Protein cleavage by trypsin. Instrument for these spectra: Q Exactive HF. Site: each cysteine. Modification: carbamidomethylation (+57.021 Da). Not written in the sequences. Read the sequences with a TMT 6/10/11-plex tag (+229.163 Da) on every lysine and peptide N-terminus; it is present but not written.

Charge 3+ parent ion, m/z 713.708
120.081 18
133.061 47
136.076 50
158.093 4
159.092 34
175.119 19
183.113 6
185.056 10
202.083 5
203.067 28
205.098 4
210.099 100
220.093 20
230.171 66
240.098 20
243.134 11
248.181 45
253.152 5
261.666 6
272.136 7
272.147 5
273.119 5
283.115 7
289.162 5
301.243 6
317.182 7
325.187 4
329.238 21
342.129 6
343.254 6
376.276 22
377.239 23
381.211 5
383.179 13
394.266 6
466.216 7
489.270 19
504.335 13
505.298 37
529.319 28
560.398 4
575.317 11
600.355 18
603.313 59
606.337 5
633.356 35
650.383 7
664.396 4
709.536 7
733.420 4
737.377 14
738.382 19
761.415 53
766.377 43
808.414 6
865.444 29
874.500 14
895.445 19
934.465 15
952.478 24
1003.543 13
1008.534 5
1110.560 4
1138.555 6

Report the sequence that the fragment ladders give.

The precursor at m/z 713.708, charge 3+, has a neutral mass of 2138.102 Da.

In the y series, reading runs from the C-terminus and begins at water plus a proton (19.018):
y1 175.119: +156.101 = R
y2 289.162: +114.043 = N
y? 606.337: +317.175 = a gap that this step does not resolve
y? 737.377: +131.040 = M
y? 808.414: +71.037 = A
y? 895.445: +87.031 = S
y? 1008.534: +113.089 = L/I
MH+ minus the last y ion: 1130.58 = a gap that this step does not resolve

b series, read from the N-terminus, beginning at a proton (1.007):
b1 377.239: +376.232 = F with the terminal +229.16
b2 505.298: +128.059 = Q
b3 633.356: +128.058 = Q
b4 761.415: +128.059 = Q
b5 874.500: +113.085 = L/I
b6 1003.543: +129.043 = E

Across the two ladders, b 1003.543 to the complement of y 1008.534: 128.04 = Q

Putting the steps together: FQQQLEQLSAM<gap 317.175>NR. This is not a full sequence. Each L may be isoleucine.

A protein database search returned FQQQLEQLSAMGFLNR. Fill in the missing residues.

317.175 Da is GFL, whose residues add up to 317.174.
The peptide's calculated mass is 2138.115 Da.

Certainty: probable, 90%
Annotation:
- tag ion, 230.171
- b4, 761.415
- b2, 505.298
- b3, 633.356
- b1, 377.239
- y8, 895.445
- y1, 175.119
- imm. F, 120.081
- b5, 874.500
- y6, 737.377
- b6, 1003.543
- y2-NH3, 272.136
- y7, 808.414
- y5, 606.337
- y9, 1008.534
- y2, 289.162
- a4, 733.420
- y1-NH3, 158.093